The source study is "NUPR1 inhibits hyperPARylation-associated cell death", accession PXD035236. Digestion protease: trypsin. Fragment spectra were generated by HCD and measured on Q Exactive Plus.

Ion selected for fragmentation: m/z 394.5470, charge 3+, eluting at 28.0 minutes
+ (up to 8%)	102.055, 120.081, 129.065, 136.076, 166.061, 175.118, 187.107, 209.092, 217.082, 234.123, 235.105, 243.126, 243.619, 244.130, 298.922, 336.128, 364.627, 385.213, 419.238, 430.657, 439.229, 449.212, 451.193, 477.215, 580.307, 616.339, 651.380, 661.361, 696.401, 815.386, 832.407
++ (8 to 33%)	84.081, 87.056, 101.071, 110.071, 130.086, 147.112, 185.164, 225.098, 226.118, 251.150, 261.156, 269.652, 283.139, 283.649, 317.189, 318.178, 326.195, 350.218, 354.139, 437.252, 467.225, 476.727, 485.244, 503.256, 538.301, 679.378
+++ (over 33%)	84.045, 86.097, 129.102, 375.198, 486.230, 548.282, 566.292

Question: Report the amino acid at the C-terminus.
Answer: Lysine, i.e. K.

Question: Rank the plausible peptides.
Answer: VIHSELQGGNK
Confidence: 99%
Other candidates: none

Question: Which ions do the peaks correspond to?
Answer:
  84.045 imm. E-18
  84.081 imm. K-17
  86.097 imm. L/I
  87.056 imm. N
  101.071 imm. Q
  102.055 imm. E
  110.071 imm. H
  129.102 y1-18
  130.086 y1-17
  147.112 y1
  185.164 a2
  217.082 internal-SE
  225.098 internal-HS
  243.619 y5-17(2+)
  244.130 y2-17
  251.150 internal-IH
  261.156 y2
  283.649 b5(2+)
  318.178 y3
  336.128 internal-HSE-18
  350.218 b3
  354.139 internal-HSE
  375.198 y4
  419.238 b4-18
  437.252 b4
  467.225 internal-IHSE
  476.727 y9-17(2+)
  485.244 y9(2+)
  486.230 y5-17
  503.256 y5
  538.301 a5
  548.282 b5-18
  566.292 b5
  616.339 y6
  651.380 a6
  661.361 b6-18
  679.378 b6
  815.386 y8-17
  832.407 y8

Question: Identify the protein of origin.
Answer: CD109 antigen (CD109, Q6YHK3), residues 1033 to 1043.